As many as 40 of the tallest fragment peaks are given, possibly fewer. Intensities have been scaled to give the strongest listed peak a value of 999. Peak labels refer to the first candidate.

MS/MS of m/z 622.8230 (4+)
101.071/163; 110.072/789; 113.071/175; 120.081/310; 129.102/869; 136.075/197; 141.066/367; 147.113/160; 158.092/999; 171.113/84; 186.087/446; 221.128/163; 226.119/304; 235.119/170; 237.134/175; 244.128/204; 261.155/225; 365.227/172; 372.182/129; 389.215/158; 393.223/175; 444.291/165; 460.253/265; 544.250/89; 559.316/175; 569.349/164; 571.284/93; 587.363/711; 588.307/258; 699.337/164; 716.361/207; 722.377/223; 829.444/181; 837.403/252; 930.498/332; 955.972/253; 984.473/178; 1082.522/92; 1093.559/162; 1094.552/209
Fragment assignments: 147.113 y1, 261.155 y2, 389.215 y3, 460.253 y4, 588.307 y5, 716.361 y6, 829.444 y7, 930.498 y8, 1093.559 y9, 955.972 y17²⁺, 186.087 b2, 129.102 y1-H2O, 244.128 y2-NH3, 372.182 y3-NH3, 571.284 y5-NH3, 699.337 y6-NH3, 158.092 a2, 235.119 internal HP, 237.134 internal VH, 393.223 internal GVVH, 101.071 immonium Q, 110.072 immonium H, 120.081 immonium F, 136.075 immonium Y, 1094.552 y9 isotope
Candidate: NAGVVHPTFASADKYTLQQAQNK, probability 99%
Elemental formula: C109H170N32O35
Precursor mass error: +4.9 ppm
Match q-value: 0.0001
Neutral mass: 2487.263 Da
Residues whose order the peaks leave open: N1-A2, G3-H6, P7-K14

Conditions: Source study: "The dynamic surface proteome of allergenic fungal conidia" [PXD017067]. The protease used was trypsin. Source instrument: Q Exactive.